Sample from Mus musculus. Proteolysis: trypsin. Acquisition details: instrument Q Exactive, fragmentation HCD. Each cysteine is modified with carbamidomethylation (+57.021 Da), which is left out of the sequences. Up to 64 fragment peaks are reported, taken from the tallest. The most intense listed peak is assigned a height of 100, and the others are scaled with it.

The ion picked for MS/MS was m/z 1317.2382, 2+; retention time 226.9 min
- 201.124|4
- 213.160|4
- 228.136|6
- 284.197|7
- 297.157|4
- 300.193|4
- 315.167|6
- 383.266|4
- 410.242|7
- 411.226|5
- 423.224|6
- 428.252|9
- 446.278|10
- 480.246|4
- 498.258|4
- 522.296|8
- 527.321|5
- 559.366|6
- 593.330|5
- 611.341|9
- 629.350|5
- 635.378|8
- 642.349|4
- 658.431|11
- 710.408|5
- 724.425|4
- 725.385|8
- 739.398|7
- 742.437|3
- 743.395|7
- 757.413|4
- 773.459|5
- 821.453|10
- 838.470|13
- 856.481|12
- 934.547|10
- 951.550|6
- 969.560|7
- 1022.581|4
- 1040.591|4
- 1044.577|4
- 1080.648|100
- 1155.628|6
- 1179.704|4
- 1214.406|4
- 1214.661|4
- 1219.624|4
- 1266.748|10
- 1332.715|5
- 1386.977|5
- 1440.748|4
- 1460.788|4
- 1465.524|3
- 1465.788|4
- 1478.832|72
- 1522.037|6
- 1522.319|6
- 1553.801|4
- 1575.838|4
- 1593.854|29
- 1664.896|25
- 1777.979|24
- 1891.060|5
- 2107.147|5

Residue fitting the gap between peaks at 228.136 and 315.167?
Gap: 87.031 | Match: serine (S) | Residue mass: 87.032

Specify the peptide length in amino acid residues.
The peptide has 24 residues.

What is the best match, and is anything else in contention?
VQSLVDTILADPDSVPPIDVLWIK
Assignment confidence: probable

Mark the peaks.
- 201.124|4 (internal-SL)
- 213.160|4 (internal-LV)
- 228.136|6 (b2+)
- 284.197|7 (?)
- 297.157|4 (b3-H2O+)
- 300.193|4 (internal-SLV)
- 315.167|6 (b3+)
- 383.266|4 (?)
- 410.242|7 (b4-H2O+)
- 411.226|5 (b4-NH3+)
- 423.224|6 (internal-PPID)
- 428.252|9 (b4+)
- 446.278|10 (y3+)
- 480.246|4 (?)
- 498.258|4 (?)
- 522.296|8 (internal-PPIDV)
- 527.321|5 (b5+)
- 559.366|6 (y4+)
- 593.330|5 (?)
- 611.341|9 (?)
- 629.350|5 (?)
- 635.378|8 (internal-PPIDVL)
- 642.349|4 (b6+)
- 658.431|11 (y5+)
- 710.408|5 (?)
- 724.425|4 (?)
- 725.385|8 (b7-H2O+)
- 739.398|7 (?)
- 742.437|3 (?)
- 743.395|7 (b7+)
- 757.413|4 (?)
- 773.459|5 (y6+)
- 821.453|10 (?)
- 838.470|13 (b8-H2O+)
- 856.481|12 (b8+)
- 934.547|10 (?)
- 951.550|6 (b9-H2O+)
- 969.560|7 (b9+)
- 1022.581|4 (b10-H2O+)
- 1040.591|4 (?)
- 1044.577|4 (?)
- 1080.648|100 (y9+)
- 1155.628|6 (b11+)
- 1179.704|4 (?)
- 1214.406|4 (?)
- 1214.661|4 (?)
- 1219.624|4 (?)
- 1266.748|10 (y11+)
- 1332.715|5 (?)
- 1386.977|5 (?)
- 1440.748|4 (?)
- 1460.788|4 (?)
- 1465.524|3 (?)
- 1465.788|4 (?)
- 1478.832|72 (y13+)
- 1522.037|6 (?)
- 1522.319|6 (?)
- 1553.801|4 (b15+)
- 1575.838|4 (y14-H2O+)
- 1593.854|29 (y14+)
- 1664.896|25 (y15+)
- 1777.979|24 (y16+)
- 1891.060|5 (y17+)
- 2107.147|5 (y19+)

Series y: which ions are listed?
y3, y4, y5, y6, y9, y11, y13, y14, y15, y16, y17 and y19.

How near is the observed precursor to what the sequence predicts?
The theoretical m/z is 1317.2255, which gives an error of +9.7 ppm.

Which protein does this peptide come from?
Sulfiredoxin-1 (Srxn1, Q9D975), residues 61 to 84.